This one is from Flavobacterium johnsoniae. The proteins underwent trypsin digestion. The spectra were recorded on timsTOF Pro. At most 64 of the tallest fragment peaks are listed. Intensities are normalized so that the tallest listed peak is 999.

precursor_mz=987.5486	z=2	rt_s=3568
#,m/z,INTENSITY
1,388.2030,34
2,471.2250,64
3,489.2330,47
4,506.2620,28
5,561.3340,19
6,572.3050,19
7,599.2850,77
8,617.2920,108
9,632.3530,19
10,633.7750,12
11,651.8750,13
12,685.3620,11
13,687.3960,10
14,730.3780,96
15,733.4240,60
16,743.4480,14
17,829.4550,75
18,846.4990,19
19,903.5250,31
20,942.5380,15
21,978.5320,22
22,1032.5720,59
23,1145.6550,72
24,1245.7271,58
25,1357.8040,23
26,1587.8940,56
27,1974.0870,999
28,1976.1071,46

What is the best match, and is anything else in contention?
[Gln->pyro-Glu]-QYLTQIVIEGITAAGGTKK (99%)

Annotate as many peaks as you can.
{"471.2250": "b4-H2O+", "489.2330": "b4+", "506.2620": "int YLTQ", "561.3340": "y6+", "599.2850": "b5-H2O+", "617.2920": "b5+", "730.3780": "b6+", "733.4240": "y8+", "743.4480": "y15++", "829.4550": "b7+", "846.4990": "y9+", "903.5250": "y10+", "942.5380": "b8+", "978.5320": "p-H2O++", "1032.5720": "y11+", "1145.6550": "y12+", "1357.8040": "y14+", "1974.0870": "p+"}